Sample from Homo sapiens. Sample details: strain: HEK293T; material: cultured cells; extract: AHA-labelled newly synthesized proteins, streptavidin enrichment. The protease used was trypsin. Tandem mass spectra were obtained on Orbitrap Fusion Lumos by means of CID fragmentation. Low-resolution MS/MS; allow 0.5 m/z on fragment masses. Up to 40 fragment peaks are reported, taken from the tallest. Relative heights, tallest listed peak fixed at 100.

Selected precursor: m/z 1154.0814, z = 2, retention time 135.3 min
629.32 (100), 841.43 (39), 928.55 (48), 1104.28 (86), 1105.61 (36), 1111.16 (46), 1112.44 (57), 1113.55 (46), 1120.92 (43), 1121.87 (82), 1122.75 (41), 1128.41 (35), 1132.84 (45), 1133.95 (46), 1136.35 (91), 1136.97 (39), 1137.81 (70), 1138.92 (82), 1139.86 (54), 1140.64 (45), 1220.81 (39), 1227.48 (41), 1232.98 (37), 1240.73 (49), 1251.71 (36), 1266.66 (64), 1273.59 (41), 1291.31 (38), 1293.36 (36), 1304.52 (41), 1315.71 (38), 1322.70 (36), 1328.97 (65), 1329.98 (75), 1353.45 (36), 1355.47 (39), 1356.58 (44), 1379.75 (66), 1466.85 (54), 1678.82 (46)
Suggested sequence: (+304.21)-LWSNFWGALSPDGYYAR (prob. 0.90)
Formula: C104[13C]7H152N24[15N]2O28
Theoretical neutral mass: 2306.1445 Da
Explained intensity: 27%
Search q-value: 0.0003
Protein match: Procollagen-lysine,2-oxoglutarate 5-dioxygenase 2 (PLOD2, O00469)
Protein positions: 424-440
Measured neutral mass: 2306.148 Da
Peak annotations:
629.32	y(5)+
841.43	y(7)+
928.55	y(8)+
1112.44	y(10)+
1355.47	y(12)+
1266.66	b(8)+
1379.75	b(9)+
1466.85	b(10)+
1678.82	b(12)+
1113.55	y(10)+ isotope